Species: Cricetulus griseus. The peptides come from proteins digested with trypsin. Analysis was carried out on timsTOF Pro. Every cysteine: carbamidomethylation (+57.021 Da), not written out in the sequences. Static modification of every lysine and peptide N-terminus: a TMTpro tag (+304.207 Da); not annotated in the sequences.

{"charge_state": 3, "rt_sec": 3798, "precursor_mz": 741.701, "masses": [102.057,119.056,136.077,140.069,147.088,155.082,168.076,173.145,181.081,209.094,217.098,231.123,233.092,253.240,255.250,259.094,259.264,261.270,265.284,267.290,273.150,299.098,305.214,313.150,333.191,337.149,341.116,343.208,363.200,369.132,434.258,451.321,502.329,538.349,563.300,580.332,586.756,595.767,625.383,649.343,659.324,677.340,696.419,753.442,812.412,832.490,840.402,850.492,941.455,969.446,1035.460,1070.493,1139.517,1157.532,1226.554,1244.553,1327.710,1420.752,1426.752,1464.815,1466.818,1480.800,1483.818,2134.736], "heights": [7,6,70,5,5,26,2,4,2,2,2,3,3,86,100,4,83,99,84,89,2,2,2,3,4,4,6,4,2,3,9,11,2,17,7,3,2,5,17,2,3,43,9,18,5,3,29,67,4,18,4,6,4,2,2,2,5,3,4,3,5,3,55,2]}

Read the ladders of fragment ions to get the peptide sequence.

Given a precursor m/z of 741.701 and a charge of 3+, the neutral mass equals 2222.081 Da.

Take water plus a proton (19.018) as the start and read the y series from the C-terminus:
y1 451.321: +432.303 = K(+304.21)
y2 538.349: +87.028 = S
y3 625.383: +87.034 = S
y4 696.419: +71.036 = A
y5 753.442: +57.023 = G
y6 850.492: +97.050 = P
Whole peptide (MH+) minus the last y ion: 1372.60 = a gap, not read here

b ladder, read from the N-terminal end, beginning with a proton (1.007):
b1 434.258: +433.251 = E with the terminal +304.21
b2 563.300: +129.042 = E
b3 677.340: +114.040 = N
b4 840.402: +163.062 = Y
b5 969.446: +129.044 = E
b6 1070.493: +101.047 = T
b7 1157.532: +87.039 = S
b8 1244.553: +87.021 = S

Joining the ladders at b 1244.553 and y 850.492: 129.05 = E

Match: EENYETSSEPGASSK, calculated mass 2222.084 Da.

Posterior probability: 99%
Fragment annotation: 136.077 -> Y immonium; 305.214 -> tag ion; 313.150 -> int PGAS; 434.258 -> b1; 451.321 -> y1; 538.349 -> y2; 563.300 -> b2; 625.383 -> y3; 649.343 -> a3; 659.324 -> b3-H2O; 677.340 -> b3; 696.419 -> y4; 753.442 -> y5; 812.412 -> a4; 832.490 -> y6-H2O; 840.402 -> b4; 850.492 -> y6; 941.455 -> a5; 969.446 -> b5; 1070.493 -> b6; 1139.517 -> b7-H2O; 1157.532 -> b7; 1226.554 -> b8-H2O; 1244.553 -> b8